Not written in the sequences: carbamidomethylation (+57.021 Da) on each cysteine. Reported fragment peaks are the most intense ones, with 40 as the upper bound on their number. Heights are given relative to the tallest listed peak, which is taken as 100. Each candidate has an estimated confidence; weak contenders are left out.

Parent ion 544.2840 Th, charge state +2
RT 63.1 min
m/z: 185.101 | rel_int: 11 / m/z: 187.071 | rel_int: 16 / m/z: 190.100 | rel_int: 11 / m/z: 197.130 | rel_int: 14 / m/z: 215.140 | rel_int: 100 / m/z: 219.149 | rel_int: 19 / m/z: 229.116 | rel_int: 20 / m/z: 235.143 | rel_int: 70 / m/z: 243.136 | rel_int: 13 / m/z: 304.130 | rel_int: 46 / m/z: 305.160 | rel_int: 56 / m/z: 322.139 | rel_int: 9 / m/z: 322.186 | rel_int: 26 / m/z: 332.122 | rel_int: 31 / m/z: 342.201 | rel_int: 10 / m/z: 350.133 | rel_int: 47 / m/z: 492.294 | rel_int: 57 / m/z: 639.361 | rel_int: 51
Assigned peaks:
y(2) +FR	322.19
y(4) +GL	492.29
y(5) +F	639.36
b(2) +EG	187.07
b(3) +Y	350.13
y(2)-NH3	305.16
b(3)-H2O	332.12
a(3)	322.14
Rank 1: EGYVFGLFR
Assignment confidence: 99%
Elemental formula: C53H74N12O13
Intensity explained: 48%
Cleavages seen: 5 of 8
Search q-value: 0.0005
Protein match: Histidine-rich glycoprotein (A0A8B9D1P6)
Location: 49-57
Protein's organism: Anser cygnoides
Precursor neutral mass: 1086.553 Da

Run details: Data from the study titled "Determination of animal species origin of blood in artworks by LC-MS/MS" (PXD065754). The sample: extract: tryptic peptide digest. Enzyme used for proteolysis: trypsin. Instrument | timsTOF HT.